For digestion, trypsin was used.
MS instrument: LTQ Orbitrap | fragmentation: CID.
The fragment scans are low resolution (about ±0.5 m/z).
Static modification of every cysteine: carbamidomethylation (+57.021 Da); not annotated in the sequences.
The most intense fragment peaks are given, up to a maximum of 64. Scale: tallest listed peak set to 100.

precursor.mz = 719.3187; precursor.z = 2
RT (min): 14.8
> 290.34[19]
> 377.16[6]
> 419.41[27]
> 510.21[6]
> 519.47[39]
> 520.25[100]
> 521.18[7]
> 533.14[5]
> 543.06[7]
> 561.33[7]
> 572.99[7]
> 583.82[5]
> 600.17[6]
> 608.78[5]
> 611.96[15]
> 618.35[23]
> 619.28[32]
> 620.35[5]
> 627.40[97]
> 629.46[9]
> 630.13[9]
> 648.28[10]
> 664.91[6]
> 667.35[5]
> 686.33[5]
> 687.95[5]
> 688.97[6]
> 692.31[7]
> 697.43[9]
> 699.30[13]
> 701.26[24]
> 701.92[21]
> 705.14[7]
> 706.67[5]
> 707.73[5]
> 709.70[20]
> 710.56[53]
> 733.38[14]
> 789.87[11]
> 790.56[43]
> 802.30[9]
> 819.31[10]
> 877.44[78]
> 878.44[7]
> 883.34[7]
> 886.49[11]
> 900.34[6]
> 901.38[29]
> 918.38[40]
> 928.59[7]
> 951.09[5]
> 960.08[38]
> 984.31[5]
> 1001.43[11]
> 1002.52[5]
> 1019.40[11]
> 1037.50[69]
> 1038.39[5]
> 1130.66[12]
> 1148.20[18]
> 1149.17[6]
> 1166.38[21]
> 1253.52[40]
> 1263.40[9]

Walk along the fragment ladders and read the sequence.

With a charge of 2+, the precursor at m/z 719.3187 amounts to 1436.623 Da as a neutral molecule.

The y series goes from the C-terminus, and its starting value is water plus a proton (19.018):
y2 290.34: +271.32 = possibly D + R (order not shown)
y3 419.41: +129.07 = E
y4 520.25: +100.84 = T
y5 619.28: +99.03 = V
y6 733.38: +114.10 = N
y7 790.56: +57.18 = G
y8 877.44: +86.88 = S
y9 1037.50: +160.06 = C(+57.02)
y10 1166.38: +128.88 = E
y11 1253.52: +87.14 = S
Remainder from the last y ion to MH+: 184.11 = possibly A + L/I, or P + S (order not shown)

Start at 1.007 (a proton) and follow the b series from the N-terminus:
b ion 561.33: +560.32 = a stretch that the mass alone does not identify
b ion 648.28: +86.95 = S
b ion 705.14: +56.86 = G
b ion 819.31: +114.17 = N
b ion 918.38: +99.07 = V
b ion 1019.40: +101.02 = T
b ion 1263.40: +244.00 = possibly D + E, or F + P, or L/I + M, or M(+15.99) + P (order not shown)
How far from the last b ion to MH+ minus water? 156.22 = R

Between the cleavages of b 1263.40 and y 290.34, by the precursor mass: 115.10 = D

Putting the steps together: <184.11>SECSGNVTEDR. This is not a full sequence.

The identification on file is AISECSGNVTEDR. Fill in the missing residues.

184.11: AI, 184.121 by calculation
Whole peptide: calculated 1436.620 Da, measured 1436.623.

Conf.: 0.99
Explained peaks:
520.25 y4
627.40 y11++
877.44 y8
1037.50 y9
710.56 prec-H2O++
790.56 y7
918.38 b9
1253.52 y11
519.47 y9++
619.28 y5
901.38 b9-NH3
419.41 y3
618.35 y11-H2O++
1166.38 y10
290.34 y2
733.38 y6
1130.66 b11-H2O
1019.40 b10
1001.43 b10-H2O
648.28 b6
819.31 b8
630.13 b6-H2O
1263.40 b12
802.30 b8-NH3
705.14 b7
561.33 b5
878.44 y8 M+1
543.06 b5-H2O
521.18 y4 M+1
900.34 b9-H2O
533.14 a5
583.82 y10++
1038.39 y9 M+1